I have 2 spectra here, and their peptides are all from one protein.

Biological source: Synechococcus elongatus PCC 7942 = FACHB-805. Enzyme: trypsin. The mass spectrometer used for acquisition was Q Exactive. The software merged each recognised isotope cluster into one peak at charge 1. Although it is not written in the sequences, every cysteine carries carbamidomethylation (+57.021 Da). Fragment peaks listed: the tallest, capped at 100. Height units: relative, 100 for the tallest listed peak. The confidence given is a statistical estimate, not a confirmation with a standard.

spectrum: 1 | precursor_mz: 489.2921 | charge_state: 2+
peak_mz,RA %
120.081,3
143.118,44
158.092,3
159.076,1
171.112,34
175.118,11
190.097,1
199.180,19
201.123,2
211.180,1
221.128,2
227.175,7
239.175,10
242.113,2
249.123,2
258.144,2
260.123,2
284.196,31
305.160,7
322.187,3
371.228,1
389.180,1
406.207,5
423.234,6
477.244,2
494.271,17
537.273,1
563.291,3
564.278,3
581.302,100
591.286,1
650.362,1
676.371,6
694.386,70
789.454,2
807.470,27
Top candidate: GLLLSATFR
Assignment confidence: 99%
Interpreted peaks: 120.08 (F immonium) | 143.12 (a(2)) | 158.09 (y(1)-NH3) | 159.08 (internal SA) | 171.11 (b(2)) | 175.12 (y(1)) | 199.18 (internal LL-CO) | 201.12 (internal LS) | 221.13 (internal TF-CO) | 227.18 (internal LL) | 242.11 (internal SAT-H2O) | 249.12 (internal TF) | 260.12 (internal SAT) | 284.20 (b(3)) | 305.16 (y(2)-NH3) | 322.19 (y(2)) | 406.21 (y(3)-NH3) | 423.23 (y(3)) | 477.24 (y(4)-NH3) | 494.27 (y(4)) | 563.29 (y(5)-H2O) | 564.28 (y(5)-NH3) | 581.30 (y(5)) | 676.37 (y(6)-H2O) | 694.39 (y(6)) | 789.45 (y(7)-H2O) | 807.47 (y(7))

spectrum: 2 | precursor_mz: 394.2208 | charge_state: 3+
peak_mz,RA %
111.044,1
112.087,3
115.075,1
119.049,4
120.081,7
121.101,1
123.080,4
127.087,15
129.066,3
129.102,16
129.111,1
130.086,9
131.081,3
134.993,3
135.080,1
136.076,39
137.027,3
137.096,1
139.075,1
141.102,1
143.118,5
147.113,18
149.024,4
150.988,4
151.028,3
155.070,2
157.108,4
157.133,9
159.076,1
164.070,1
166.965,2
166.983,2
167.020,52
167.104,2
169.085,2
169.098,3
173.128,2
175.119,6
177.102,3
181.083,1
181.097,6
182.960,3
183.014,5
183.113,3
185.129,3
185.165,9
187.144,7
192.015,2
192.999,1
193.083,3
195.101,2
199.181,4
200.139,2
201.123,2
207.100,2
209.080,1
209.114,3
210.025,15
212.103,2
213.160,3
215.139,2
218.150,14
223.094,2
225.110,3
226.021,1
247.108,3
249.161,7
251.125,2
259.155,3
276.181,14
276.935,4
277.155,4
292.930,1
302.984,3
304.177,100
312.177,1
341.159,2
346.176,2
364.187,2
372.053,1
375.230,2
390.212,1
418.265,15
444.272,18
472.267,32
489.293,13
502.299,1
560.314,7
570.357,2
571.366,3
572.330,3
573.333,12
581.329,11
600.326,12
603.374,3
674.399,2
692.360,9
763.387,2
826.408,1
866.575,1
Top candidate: RFPAQYLSAK
Assignment confidence: 99%
Interpreted peaks: 112.09 (R-NH3 immonium) | 120.08 (F immonium) | 129.10 (y(1)-H2O) | 129.11 (a(1)) | 130.09 (y(1)-NH3) | 131.08 (internal SA-CO) | 136.08 (Y immonium) | 141.10 (internal PA-CO) | 147.11 (y(1)) | 159.08 (internal SA) | 169.10 (internal PA) | 200.14 (y(2)-H2O) | 201.12 (y(2)-NH3) | 218.15 (y(2)) | 249.16 (internal YL-CO) | 276.18 (a(2)) | 277.16 (internal YL) | 304.18 (b(2)) | 346.18 (internal YLS-H2O) | 364.19 (internal YLS) | 418.27 (y(4)) | 444.27 (a(4)) | 472.27 (b(4)) | 572.33 (a(5)) | 581.33 (y(5)) | 600.33 (b(5)) | 692.36 (y(6)-NH3) | 763.39 (b(6))

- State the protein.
  Phycobilisome rod-core linker polypeptide (Synpcc7942_2030, Q31LK9).

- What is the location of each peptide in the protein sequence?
  GLLLSATFR (83-91), RFPAQYLSAK (203-212).

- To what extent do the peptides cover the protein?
  19 of 250 amino acid residues (8%).